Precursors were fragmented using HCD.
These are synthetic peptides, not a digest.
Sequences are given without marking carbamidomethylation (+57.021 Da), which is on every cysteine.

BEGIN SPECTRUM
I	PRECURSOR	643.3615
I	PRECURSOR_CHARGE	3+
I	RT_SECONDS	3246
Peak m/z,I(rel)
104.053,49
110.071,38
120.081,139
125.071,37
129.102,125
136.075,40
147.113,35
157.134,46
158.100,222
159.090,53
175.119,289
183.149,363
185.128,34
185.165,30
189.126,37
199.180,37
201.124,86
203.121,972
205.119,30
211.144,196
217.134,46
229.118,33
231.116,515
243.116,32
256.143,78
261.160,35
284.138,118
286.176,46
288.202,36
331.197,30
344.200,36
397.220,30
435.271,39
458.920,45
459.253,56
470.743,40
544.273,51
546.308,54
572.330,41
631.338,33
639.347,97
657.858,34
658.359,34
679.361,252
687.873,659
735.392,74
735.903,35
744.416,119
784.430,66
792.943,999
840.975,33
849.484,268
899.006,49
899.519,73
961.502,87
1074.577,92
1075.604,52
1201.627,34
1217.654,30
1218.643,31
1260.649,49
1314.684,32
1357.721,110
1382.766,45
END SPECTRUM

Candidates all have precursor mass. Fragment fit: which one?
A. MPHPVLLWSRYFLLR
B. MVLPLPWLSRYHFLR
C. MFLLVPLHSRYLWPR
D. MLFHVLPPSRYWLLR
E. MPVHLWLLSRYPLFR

B
Matches among the b and y ions: 4 for A, 13 for B, 4 for C, 3 for D and 3 for E.

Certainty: 99%
Fragment matches: 175.119: y(1), 288.202: y(2), 435.271: y(3), 572.330: y(4), 735.392: y(5), 546.308: y(8)²⁺, 639.347: y(9)²⁺, 687.873: y(10)²⁺, 744.416: y(11)²⁺, 792.943: y(12)²⁺, 849.484: y(13)²⁺, 231.116: b(2), 344.200: b(3), 961.502: y(7)-NH3, 1074.577: y(8)-NH3, 1357.721: y(10)-NH3, 679.361: y(10)-NH3²⁺, 735.903: y(11)-NH3²⁺, 784.430: y(12)-NH3²⁺, 840.975: y(13)-NH3²⁺, 203.121: a(2), 183.149: int(LP-CO), 201.124: int(LS), 211.144: int(LP), 256.143: int(PW-CO), 261.160: int(FL), 284.138: int(PW), 397.220: int(LPW), 104.053: M immonium, 110.071: H immonium, 120.081: F immonium, 136.075: Y immonium, 159.090: W immonium